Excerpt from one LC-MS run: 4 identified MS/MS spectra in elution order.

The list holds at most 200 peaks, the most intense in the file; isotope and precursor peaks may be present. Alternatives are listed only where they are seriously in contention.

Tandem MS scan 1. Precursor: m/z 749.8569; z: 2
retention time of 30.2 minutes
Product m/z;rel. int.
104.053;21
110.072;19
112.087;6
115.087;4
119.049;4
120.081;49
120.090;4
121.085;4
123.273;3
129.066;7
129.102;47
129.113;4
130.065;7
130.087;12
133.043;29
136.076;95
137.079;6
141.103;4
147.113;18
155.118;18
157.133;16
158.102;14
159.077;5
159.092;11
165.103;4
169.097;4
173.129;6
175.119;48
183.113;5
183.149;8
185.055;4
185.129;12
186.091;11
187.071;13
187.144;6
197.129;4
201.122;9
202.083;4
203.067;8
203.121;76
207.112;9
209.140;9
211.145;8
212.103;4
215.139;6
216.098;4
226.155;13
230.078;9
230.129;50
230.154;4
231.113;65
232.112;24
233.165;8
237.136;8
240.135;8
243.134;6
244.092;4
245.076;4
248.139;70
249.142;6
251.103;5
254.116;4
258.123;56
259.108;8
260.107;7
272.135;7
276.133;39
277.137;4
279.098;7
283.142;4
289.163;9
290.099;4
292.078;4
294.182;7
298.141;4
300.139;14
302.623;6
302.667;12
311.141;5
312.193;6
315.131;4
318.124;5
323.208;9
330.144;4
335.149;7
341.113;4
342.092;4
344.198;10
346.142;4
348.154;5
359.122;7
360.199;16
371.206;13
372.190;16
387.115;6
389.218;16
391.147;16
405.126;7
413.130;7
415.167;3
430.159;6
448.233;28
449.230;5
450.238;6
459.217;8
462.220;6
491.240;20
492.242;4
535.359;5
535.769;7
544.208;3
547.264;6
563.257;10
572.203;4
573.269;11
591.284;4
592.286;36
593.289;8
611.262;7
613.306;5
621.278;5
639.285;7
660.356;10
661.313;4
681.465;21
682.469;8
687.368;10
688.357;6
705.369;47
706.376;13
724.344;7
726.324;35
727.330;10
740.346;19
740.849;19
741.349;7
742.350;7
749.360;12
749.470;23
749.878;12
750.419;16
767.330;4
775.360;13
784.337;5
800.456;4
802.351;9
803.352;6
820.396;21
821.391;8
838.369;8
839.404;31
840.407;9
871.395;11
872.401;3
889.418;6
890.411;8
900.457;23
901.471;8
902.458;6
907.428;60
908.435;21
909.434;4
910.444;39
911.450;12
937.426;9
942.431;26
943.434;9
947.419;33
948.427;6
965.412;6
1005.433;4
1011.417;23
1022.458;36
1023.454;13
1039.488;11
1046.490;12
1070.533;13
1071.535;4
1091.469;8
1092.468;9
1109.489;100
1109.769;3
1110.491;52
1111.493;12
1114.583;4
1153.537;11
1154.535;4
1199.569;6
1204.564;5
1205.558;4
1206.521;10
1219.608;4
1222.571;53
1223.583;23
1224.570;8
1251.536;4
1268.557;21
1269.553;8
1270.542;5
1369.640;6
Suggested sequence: QFISDSDLTMANR at M+1
Est. probability: 0.90
Assigned peaks: 104.053 imm(M), 112.087 imm(R-NH3), 120.081 imm(F), 121.085 imm(F) isotope, 129.113 imm(R), 173.129 int. IS-CO, 175.119 y1, 183.113 int. IS-H2O, 185.055 int. SD-H2O, 187.144 int. LT-CO, 197.129 int. LT-H2O, 201.122 int. IS, 203.067 int. SD, 215.139 int. LT, 248.139 a2, 249.142 a2 isotope, 258.123 b2-H2O, 259.108 b2-NH3, 272.135 y2-NH3, 276.133 b2, 277.137 b2 isotope, 289.163 y2, 290.099 int. SDS, 360.199 y3, 371.206 b3-H2O, 372.190 b3-NH3, 389.218 b3, 405.126 int. SDSD, 491.240 y4, 492.242 y4 isotope, 573.269 b5-H2O, 592.286 y5, 593.289 y5 isotope, 705.369 y6, 706.376 y6 isotope, 740.346 parent-H2O++, 740.849 parent-H2O++ isotope, 741.349 parent-H2O++ 2nd isotope, 820.396 y7, 889.418 y8-H2O, 890.411 y8-NH3, 907.428 y8, 908.435 y8 isotope, 909.434 y8 2nd isotope, 1005.433 y9-NH3, 1022.458 y9, 1023.454 y9 isotope, 1091.469 y10-H2O, 1092.468 y10-NH3, 1109.489 y10, 1110.491 y10 isotope, 1111.493 y10 2nd isotope, 1204.564 y11-H2O, 1205.558 y11-H2O isotope, 1222.571 y11, 1223.583 y11 isotope, 1369.640 y12
Probable co-eluting peptide: GELEKAEEYFQR, 2+, precursor 749.86. Ions: 187.071 b2, 613.306 y4, 742.350 y5, 871.395 y6, 942.431 y7, 1070.533 y8, 1199.569 y9

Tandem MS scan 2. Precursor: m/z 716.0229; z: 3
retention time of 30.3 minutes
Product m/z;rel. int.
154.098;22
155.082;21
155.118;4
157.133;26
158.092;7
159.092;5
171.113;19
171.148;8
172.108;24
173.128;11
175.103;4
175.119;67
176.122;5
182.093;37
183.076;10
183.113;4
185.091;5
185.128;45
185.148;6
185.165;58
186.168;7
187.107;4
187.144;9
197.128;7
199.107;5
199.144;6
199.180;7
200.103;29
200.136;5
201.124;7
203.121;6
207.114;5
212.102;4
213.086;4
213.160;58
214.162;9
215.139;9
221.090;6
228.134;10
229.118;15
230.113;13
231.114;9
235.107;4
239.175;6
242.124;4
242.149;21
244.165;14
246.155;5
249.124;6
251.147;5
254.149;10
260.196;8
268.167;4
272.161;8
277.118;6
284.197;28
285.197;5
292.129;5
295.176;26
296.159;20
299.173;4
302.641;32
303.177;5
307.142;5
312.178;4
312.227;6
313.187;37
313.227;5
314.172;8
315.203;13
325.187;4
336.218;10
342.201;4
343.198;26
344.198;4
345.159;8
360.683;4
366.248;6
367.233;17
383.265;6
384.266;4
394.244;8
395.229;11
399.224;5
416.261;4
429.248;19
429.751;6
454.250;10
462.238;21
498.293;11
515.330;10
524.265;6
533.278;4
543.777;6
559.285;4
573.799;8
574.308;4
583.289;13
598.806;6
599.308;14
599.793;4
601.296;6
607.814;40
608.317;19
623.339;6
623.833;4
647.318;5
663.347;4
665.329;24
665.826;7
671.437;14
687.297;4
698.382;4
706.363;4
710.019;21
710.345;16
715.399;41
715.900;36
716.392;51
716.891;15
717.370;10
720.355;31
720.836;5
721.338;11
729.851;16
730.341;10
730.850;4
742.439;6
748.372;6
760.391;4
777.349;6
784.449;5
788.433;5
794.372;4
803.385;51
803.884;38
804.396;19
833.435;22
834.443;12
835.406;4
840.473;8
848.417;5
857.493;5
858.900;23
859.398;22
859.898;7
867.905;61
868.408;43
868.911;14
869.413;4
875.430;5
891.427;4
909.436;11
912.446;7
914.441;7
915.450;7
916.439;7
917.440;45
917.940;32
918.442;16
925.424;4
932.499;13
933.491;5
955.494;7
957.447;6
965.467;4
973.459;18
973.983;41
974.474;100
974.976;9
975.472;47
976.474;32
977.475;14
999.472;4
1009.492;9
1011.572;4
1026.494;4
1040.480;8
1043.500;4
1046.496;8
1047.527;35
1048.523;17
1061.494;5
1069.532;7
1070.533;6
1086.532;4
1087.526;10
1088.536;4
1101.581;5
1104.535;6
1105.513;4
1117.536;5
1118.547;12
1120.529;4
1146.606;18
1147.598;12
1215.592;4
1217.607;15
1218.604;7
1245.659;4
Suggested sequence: QALVEFEDQNDADRVIQR
Est. probability: 0.99
Assigned peaks: 157.133 int. AL-CO, 158.092 y1-NH3, 172.108 a2, 175.119 y1, 176.122 y1 isotope, 182.093 b2-H2O, 183.076 b2-NH3, 185.128 int. AL, 200.103 b2, 201.124 int. VE-CO, 229.118 int. VE, 242.149 int. IQ, 249.124 int. EF-CO, 277.118 int. EF, 284.197 int. ALV, 295.176 b3-H2O, 296.159 b3-NH3, 303.177 y2, 313.187 b3, 336.218 y5++, 342.201 int. LVE, 394.244 b4-H2O, 395.229 b4-NH3, 416.261 y3, 429.248 y7++, 429.751 y7++ isotope, 515.330 y4, 598.806 y10-H2O++, 599.308 y10-NH3++, 607.814 y10++, 608.317 y10++ isotope, 665.329 y11++, 665.826 y11++ isotope, 671.437 y5, 710.019 parent-H2O+++, 710.345 parent-NH3+++, 721.338 y12-NH3++, 729.851 y12++, 794.372 y13-H2O++, 803.385 y13++, 803.884 y13++ isotope, 840.473 y7-NH3, 857.493 y7, 858.900 y14-H2O++, 859.398 y14-H2O++ isotope, 859.898 y14-H2O++ 2nd isotope, 867.905 y14++, 868.408 y14++ isotope, 868.911 y14++ 2nd isotope, 869.413 y14++ 3rd isotope, 917.440 y15++, 917.940 y15++ isotope, 918.442 y15++ 2nd isotope, 955.494 y8-NH3, 965.467 y16-NH3++, 973.983 y16++, 1009.492 y17++, 1069.532 y9-NH3, 1070.533 y9-NH3 isotope
Probable co-eluting peptide: VIIQTDLNAPMSK, 2+, precursor 715.39. Ions: 213.160 b2, 462.238 y4, 533.278 y5, 647.318 y6, 875.430 y8, 976.474 y9, 1104.535 y10

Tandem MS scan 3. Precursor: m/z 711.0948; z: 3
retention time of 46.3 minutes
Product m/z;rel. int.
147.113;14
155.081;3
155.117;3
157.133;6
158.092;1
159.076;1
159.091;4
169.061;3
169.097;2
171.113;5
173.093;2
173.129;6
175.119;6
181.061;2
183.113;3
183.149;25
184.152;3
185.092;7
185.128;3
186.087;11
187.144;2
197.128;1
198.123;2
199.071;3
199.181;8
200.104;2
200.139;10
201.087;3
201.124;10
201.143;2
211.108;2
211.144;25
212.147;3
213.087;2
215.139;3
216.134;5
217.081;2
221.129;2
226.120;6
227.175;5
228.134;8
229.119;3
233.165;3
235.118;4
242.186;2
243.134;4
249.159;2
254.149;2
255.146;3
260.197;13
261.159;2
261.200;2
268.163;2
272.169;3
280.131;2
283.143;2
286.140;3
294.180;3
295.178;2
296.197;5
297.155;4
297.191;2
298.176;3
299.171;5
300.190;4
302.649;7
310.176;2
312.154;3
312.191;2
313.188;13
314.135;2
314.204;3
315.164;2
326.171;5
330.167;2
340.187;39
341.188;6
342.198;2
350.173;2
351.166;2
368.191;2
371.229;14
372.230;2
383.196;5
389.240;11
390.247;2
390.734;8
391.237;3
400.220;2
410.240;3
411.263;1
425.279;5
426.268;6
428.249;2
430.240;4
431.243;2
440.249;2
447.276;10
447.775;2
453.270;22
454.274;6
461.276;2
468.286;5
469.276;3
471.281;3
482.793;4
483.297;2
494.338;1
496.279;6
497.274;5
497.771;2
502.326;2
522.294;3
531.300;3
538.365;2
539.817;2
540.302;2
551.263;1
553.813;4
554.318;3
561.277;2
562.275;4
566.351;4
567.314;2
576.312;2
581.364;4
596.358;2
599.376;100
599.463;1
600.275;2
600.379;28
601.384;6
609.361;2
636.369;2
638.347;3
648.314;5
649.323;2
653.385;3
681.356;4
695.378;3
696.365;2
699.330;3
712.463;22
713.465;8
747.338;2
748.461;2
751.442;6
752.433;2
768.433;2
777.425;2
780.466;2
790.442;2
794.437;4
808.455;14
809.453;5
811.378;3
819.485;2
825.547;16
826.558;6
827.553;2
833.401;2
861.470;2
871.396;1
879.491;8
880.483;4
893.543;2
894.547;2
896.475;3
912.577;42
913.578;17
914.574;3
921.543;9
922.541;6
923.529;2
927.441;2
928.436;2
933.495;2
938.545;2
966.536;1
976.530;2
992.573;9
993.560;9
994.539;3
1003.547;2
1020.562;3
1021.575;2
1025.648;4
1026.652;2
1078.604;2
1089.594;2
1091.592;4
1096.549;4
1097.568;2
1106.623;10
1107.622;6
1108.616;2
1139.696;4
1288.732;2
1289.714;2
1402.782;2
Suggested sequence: LPSKPLDGIANLSLIPIELK
Est. probability: 0.99
Assigned peaks: 147.113 y1, 157.133 int. IA-CO, 158.092 int. AN-CO, 171.113 int. GI, 173.129 int. LS-CO, 183.113 int. LS-H2O, 183.149 a2, 184.152 a2 isotope, 185.092 int. PS, 185.128 int. IA, 186.087 int. AN, 198.123 int. SK-H2O, 199.181 int. LI-CO, 200.139 int. NL-CO, 201.124 int. LS, 201.143 int. NL-CO isotope, 211.144 b2, 212.147 b2 isotope, 215.139 int. IE-CO, 216.134 int. SK, 227.175 int. LI, 228.134 int. NL, 229.119 int. LD, 242.186 y2-H2O, 243.134 int. IE, 260.197 y2, 261.200 y2 isotope, 286.140 int. LDG, 295.178 int. PSK-H2O, 297.155 int. NLS-H2O, 298.176 b3, 299.171 int. IAN, 300.190 y5++, 313.188 int. PSK, 315.164 int. NLS, 326.171 int. PLD, 340.187 int. PIE, 341.188 int. PIE isotope, 371.229 y3-H2O, 372.230 y3-H2O isotope, 383.196 int. PLDG, 389.240 y3, 390.247 y3 isotope, 410.240 int. PSKP, 411.263 int. SLIP, 426.268 b4, 428.249 int. NLSL, 453.270 int. IPIE, 454.274 int. IPIE isotope, 461.276 b9++, 496.279 int. PLDGI, 502.326 y4, 553.813 b11++, 554.318 b11++ isotope, 567.314 int. PLDGIA, 581.364 y5-H2O, 599.376 y5, 600.379 y5 isotope, 601.384 y5 2nd isotope, 638.347 int. PSKPLD, 751.442 b7, 780.466 a8, 790.442 b8-H2O, 808.455 b8, 809.453 b8 isotope, 825.547 y7, 893.543 a9, 894.547 a9 isotope, 912.577 y8, 913.578 y8 isotope, 914.574 y8 2nd isotope, 921.543 b9, 922.541 b9 isotope, 992.573 b10, 1025.648 y9, 1026.652 y9 isotope, 1089.594 b11-NH3, 1106.623 b11, 1107.622 b11 isotope, 1108.616 b11 2nd isotope, 1139.696 y10, 1288.732 b13-H2O, 1289.714 b13-NH3, 1402.782 b14-NH3

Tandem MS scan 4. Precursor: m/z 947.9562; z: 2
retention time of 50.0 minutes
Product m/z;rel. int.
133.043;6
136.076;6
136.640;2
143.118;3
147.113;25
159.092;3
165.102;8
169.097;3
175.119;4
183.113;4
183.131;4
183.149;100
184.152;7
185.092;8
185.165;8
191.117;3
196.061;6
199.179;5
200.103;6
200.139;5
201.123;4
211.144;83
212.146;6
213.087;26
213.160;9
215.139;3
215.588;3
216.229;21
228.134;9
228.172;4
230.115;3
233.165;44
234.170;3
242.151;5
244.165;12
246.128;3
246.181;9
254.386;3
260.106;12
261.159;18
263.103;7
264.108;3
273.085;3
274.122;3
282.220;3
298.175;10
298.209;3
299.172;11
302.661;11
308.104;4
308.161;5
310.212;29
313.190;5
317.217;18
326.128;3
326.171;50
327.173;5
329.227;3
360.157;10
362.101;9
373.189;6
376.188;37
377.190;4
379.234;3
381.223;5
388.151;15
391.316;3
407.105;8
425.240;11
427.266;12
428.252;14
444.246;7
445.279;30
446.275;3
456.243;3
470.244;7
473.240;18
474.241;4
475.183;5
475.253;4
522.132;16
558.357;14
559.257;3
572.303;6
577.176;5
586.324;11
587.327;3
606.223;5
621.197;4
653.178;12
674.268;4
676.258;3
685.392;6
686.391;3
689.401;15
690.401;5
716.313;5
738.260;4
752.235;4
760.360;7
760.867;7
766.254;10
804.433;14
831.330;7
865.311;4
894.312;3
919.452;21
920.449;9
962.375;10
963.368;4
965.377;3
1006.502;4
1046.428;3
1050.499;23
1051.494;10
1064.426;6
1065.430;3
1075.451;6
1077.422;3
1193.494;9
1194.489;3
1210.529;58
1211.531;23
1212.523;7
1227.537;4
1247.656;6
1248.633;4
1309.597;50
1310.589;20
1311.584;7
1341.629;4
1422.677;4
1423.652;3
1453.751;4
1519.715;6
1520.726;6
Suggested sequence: LFDPIVC[Carbamidomethyl]MDDMIQAVK
Est. probability: 0.99
Assigned peaks: 133.043 imm(C(cam)), 147.113 y1, 228.172 y2-H2O, 233.165 a2, 234.170 a2 isotope, 246.181 y2, 261.159 b2, 299.172 int. QAV, 310.212 int. PIV, 317.217 y3, 326.171 int. DPI, 327.173 int. DPI isotope, 360.157 int. FDP, 362.101 int. MDD, 373.189 int. IVC[Carbamidomethyl], 376.188 b3, 377.190 b3 isotope, 407.105 int. C[Carbamidomethyl]MD, 425.240 int. DPIV, 427.266 y4-H2O, 428.252 y4-NH3, 445.279 y4, 470.244 int. PIVC[Carbamidomethyl], 473.240 b4, 474.241 b4 isotope, 475.183 int. DDMI, 522.132 int. C[Carbamidomethyl]MDD, 558.357 y5, 586.324 b5, 587.327 b5 isotope, 685.392 b6, 686.391 b6 isotope, 689.401 y6, 690.401 y6 isotope, 716.313 int. PIVC[Carbamidomethyl]MD, 760.360 y13++, 760.867 y13++ isotope, 804.433 y7, 919.452 y8, 920.449 y8 isotope, 1050.499 y9, 1051.494 y9 isotope, 1193.494 y10-NH3, 1194.489 y10-NH3 isotope, 1210.529 y10, 1211.531 y10 isotope, 1309.597 y11, 1422.677 y12, 1519.715 y13, 1520.726 y13 isotope

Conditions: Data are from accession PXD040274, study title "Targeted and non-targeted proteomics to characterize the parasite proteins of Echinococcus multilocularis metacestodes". Material from Echinococcus multilocularis was analysed. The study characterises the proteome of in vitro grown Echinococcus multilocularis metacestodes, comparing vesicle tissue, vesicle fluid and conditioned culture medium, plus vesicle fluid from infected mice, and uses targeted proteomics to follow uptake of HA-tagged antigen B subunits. The sample: material: metacestode vesicle tissue; method: nanoLC C18, Q Exactive, data-dependent label-free. The proteins underwent trypsin digestion. Fragmentation mode: HCD.